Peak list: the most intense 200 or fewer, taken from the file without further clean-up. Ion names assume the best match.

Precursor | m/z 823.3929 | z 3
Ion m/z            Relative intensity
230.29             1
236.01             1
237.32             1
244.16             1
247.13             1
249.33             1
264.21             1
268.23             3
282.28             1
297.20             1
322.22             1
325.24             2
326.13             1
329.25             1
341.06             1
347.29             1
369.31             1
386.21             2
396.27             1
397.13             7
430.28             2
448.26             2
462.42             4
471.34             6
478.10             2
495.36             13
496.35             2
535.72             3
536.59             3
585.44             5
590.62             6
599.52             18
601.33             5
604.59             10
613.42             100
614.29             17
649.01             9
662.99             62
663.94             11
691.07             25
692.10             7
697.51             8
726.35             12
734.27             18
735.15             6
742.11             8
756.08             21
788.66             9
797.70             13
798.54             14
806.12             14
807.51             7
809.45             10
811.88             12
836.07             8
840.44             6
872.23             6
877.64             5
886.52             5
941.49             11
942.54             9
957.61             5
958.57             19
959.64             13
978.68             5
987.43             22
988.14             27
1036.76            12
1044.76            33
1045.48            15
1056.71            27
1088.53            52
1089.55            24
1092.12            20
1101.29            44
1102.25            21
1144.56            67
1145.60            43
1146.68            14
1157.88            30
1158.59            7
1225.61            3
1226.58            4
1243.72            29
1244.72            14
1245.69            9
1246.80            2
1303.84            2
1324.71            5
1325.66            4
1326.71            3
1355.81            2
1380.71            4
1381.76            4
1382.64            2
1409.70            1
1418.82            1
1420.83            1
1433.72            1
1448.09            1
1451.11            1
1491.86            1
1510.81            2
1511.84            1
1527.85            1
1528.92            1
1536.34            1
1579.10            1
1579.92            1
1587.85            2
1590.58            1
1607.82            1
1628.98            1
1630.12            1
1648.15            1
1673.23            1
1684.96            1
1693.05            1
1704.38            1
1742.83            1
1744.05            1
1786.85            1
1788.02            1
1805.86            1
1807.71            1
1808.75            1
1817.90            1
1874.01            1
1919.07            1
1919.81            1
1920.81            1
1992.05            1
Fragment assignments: y2+ +LK(+8) at 268.23; y4+ +NL at 495.36; y6+ +SD at 697.51; y7+ +T at 798.54; y8+ +C(cam) at 958.57; y9+ +W at 1144.56; y10+ +V at 1243.72; y11+ +H at 1380.71; y11++ at 691.07; y14++ +NTF at 872.23; y17++ +SLE at 1036.76; b3+ +R(+10)DD at 397.13; b6+ +SLE at 726.35; b7+ +N at 840.44; b8+ +T at 941.49; b8++ at 471.34; b9+ +F at 1088.53; b10+ +H at 1225.61; b10++ at 613.42; b11+ +V at 1324.71; b11++ at 662.99; b12++ +W at 756.08; b13++ +C(cam) at 836.07; b14++ +T at 886.52; b16++ +SD at 987.43; b17++ +N at 1044.76; b18++ +L at 1101.29; b19++ +L at 1157.88; y10-NH3+ at 1226.58; y13-H2O++ at 806.12; b10-H2O++ at 604.59; b14-H2O++ at 877.64; b16-H2O++ at 978.68; b18-H2O++ at 1092.12; y4+ isotope at 496.35; b8+ isotope at 942.54; y8+ isotope at 959.64; b9+ isotope at 1089.55; y9+ isotope at 1145.60; y10+ isotope at 1244.72; b11+ isotope at 1325.66; y11+ isotope at 1381.76
Possible sequences:
1) R(+10)DDSLENTFHVWC(cam)TSDNLLK(+8)	secure
Modifications: a heavy SILAC label on R1, carbamidomethylation on C13 and a heavy SILAC label on K20; Elemental formula: C93[13C]12H160N24[15N]6O36S; Precursor error: +0.5 ppm; Backbone bonds with an ion: 14 of 19; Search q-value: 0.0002; Organism: Staphylococcus aureus; Neutral mass: 2467.157 Da; Order not shown by the fragments: R1-D3, S4-E6, S15-D16

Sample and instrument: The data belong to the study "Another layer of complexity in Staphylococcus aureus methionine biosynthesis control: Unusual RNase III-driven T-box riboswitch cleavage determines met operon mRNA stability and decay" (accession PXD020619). Sample: Staphylococcus aureus subsp. aureus str. Newman. Sample conditions: strain: Newman; material: cells; medium: chemically defined medium without methionine; treatment: methionine addition after methionine deprivation; dose: 10 mM methionine. Digestion enzyme: trypsin. Fragments were measured at unit resolution, so match them within 0.5 m/z.